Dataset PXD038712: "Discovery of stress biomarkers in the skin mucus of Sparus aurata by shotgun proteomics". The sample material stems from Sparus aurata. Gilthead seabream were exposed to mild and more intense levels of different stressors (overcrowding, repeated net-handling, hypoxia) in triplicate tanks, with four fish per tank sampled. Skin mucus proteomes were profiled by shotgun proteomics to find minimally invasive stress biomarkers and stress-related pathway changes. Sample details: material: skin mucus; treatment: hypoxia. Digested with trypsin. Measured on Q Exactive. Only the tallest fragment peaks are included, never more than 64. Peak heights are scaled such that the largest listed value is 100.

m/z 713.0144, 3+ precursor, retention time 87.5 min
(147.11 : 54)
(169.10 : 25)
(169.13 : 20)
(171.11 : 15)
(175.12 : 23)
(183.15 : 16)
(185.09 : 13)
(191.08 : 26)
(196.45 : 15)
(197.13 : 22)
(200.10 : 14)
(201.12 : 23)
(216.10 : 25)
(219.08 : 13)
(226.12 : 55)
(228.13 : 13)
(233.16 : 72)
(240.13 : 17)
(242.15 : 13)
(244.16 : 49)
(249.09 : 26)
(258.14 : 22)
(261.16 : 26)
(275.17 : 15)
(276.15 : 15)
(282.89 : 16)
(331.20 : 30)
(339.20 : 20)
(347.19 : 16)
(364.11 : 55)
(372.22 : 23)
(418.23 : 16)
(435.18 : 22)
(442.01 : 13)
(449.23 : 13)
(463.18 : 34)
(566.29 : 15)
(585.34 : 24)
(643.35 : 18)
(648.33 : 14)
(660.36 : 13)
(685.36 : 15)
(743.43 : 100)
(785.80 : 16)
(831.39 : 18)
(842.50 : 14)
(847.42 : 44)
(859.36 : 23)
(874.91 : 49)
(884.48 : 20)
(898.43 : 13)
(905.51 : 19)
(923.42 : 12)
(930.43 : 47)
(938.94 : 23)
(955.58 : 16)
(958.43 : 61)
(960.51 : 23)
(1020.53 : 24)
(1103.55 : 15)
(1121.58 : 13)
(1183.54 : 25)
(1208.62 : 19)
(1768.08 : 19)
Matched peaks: 233.16 is a2 | 147.11 is y1 | 874.91 is y16(2+) | 930.43 is y17-NH3(2+) | 261.16 is b2 | 938.94 is y17(2+) | 258.14 is y2-H2O | 831.39 is y15(2+) | 418.23 is y4 | 347.19 is y3 | 1103.55 is y10 | 276.15 is y2 | 660.36 is y6
Likeliest peptide: FLQSGEEDKDSLQELAAEK
Reliability: 0.99
Modified residues: none
Calculated mass: 2136.0223 Da
Error: -0.4 ppm
Explained intensity: 24%
Cleavages seen: 9 of 18
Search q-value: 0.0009
Neutral mass: 2136.021 Da
Probable second peptide in the scan: KVEEDEEVPQLVPITTPSK/3 at m/z 713.38, with 331.20 is y3 | 743.43 is y7 | 842.50 is y8 | 859.36 is b7 | 955.58 is y9 | 958.43 is b8 | 1183.54 is b10